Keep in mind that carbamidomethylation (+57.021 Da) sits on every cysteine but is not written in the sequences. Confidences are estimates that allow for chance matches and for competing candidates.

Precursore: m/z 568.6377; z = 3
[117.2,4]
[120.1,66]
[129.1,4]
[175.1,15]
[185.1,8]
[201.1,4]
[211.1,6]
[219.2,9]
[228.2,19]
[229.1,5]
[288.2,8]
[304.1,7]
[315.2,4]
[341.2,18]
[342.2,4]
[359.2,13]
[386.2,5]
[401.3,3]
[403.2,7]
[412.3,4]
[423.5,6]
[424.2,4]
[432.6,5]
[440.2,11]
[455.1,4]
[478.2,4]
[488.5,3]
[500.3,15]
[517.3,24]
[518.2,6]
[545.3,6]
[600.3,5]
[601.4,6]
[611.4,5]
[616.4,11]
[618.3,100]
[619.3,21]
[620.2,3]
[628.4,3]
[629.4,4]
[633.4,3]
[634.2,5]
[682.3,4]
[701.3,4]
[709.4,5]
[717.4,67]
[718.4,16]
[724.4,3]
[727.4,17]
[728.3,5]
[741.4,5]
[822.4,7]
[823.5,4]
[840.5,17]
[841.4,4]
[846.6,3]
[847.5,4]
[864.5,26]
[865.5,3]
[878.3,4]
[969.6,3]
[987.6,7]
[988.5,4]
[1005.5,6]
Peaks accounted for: y1 (175.1), y3 (403.2), y4 (517.3), y5 (618.3), y6 (717.4), y6++ (359.2), y7 (864.5), b2 (228.2), b3 (341.2), b4 (440.2), b7 (727.4), b8 (840.5), b9 (987.6), y3-NH3 (386.2), y4-NH3 (500.3), b2-NH3 (211.1), b7-H2O (709.4), b8-H2O (822.4), imm(F) (120.1), y4 isotope (518.2), y5 isotope (619.3), y6 isotope (718.4), b7 isotope (728.3), b8-H2O isotope (823.5), b8 isotope (841.4), y7 isotope (865.5), b9 isotope (988.5)
Plausible peptides: {"VQLVGDDLFVTNVER": "secure, 99%"}
Chemical formula: C75H122N20O25
Theoretical neutral mass: 1702.8890 Da
Taxon: Methylorubrum extorquens

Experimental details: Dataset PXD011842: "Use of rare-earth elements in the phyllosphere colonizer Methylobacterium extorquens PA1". Taxon: Methylorubrum extorquens PA1. The sample: strain: PA1; material: bacterial cells. Digested with trypsin. Mass spectrometer Orbitrap Fusion, fragmentation HCD. Fragment tolerance: 0.5 m/z.